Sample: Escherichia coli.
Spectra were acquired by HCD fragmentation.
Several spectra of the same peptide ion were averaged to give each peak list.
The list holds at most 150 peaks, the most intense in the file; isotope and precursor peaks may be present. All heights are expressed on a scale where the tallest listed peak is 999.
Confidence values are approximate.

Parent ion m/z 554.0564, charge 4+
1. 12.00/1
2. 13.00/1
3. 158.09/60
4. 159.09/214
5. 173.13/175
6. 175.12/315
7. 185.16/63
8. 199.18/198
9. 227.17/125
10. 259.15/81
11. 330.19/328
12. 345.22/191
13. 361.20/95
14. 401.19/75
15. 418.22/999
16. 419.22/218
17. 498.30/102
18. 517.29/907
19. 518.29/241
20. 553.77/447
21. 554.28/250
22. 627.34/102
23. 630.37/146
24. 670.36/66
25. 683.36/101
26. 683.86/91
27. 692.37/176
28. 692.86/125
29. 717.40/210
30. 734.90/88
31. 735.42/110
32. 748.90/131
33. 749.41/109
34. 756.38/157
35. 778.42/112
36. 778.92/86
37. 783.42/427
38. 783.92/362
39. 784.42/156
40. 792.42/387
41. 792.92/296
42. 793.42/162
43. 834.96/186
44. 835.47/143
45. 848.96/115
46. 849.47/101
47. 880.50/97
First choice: RIVEEELQRETLSIVGWR, almost certain
Modifications: none | Molecular formula: C97H161N29O30 | Calculated mass: 2212.1964 Da | Explained intensity: 71% | Cleavages seen: 10 of 17 | Taxon: Escherichia coli | Stretches of unproven order: R1-E4, L7-T11
Fragment ions: 158.09 = y1-NH3, 159.09 = imm. W, 175.12 = y1, 259.15 = y4^2, 361.20 = y2, 401.19 = y3-NH3, 418.22 = y3, 419.22 = y3 isotope, 498.30 = b4, 517.29 = y4, 518.29 = y4 isotope, 627.34 = b5, 630.37 = y5, 683.36 = b11-H2O^2, 683.86 = b11-H2O^2 isotope, 692.37 = b11^2, 692.86 = b11^2 isotope, 717.40 = y6, 748.90 = b12^2, 749.41 = b12^2 isotope, 756.38 = b6, 783.42 = b13-H2O^2, 783.92 = b13-H2O^2 isotope, 784.42 = b13-H2O^2 2nd isotope, 792.42 = b13^2, 792.92 = b13^2 isotope, 793.42 = b13^2 2nd isotope, 848.96 = b14^2, 849.47 = b14^2 isotope